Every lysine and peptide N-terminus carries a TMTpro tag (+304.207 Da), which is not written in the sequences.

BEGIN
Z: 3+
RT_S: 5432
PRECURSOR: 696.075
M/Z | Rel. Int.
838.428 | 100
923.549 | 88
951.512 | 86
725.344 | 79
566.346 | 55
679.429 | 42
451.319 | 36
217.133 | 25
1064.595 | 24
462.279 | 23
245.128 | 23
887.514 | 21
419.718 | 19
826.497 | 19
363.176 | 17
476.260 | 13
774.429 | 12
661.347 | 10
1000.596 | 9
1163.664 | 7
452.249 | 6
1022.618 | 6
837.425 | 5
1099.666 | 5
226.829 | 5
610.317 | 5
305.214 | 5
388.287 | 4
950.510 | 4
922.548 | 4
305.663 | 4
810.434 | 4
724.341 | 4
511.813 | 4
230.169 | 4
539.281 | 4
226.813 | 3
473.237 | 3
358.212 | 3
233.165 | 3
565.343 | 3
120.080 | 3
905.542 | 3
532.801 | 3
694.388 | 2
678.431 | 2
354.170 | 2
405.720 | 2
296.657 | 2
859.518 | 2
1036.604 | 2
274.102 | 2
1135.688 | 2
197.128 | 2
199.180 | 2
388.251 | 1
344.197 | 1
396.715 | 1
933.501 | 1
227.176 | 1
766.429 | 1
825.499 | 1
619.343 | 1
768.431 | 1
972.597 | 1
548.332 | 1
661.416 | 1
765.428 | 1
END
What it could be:
- M(ox)SADLLIVPFIDK | 0.99
Calculated mass: 2085.2041 Da
Cleavages seen: 12 of 12
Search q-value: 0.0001
Measured neutral mass: 2085.203 Da
Order not fixed by the main ion series: none
Explained peaks: 120.080 is immonium F, 197.128 is internal-VP, 199.180 is internal-LL-CO, 217.133 is internal-PF-CO, 227.176 is internal-LL, 245.128 is internal-PF, 274.102 is internal-SAD, 305.214 is tag ion, 344.197 is internal-VPF, 358.212 is internal-PFI, 451.319 is y1, 452.249 is b1, 462.279 is y5 2+, 473.237 is internal-PFID, 511.813 is y6 2+, 539.281 is b2, 548.332 is y2-H2O, 566.346 is y2, 610.317 is b3, 661.347 is b4-CH4SO, 661.416 is y3-H2O, 679.429 is y3, 725.344 is b4, 774.429 is b5-CH4SO, 810.434 is a5, 826.497 is y4, 838.428 is b5, 887.514 is b6-CH4SO, 905.542 is y5-H2O, 923.549 is y5, 933.501 is b6-H2O, 951.512 is b6, 1000.596 is b7-CH4SO, 1022.618 is y6, 1036.604 is a7, 1064.595 is b7, 1099.666 is b8-CH4SO, 1163.664 is b8

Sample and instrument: Protease for the digest: trypsin. The mass spectrometer used for acquisition was Orbitrap Fusion Lumos.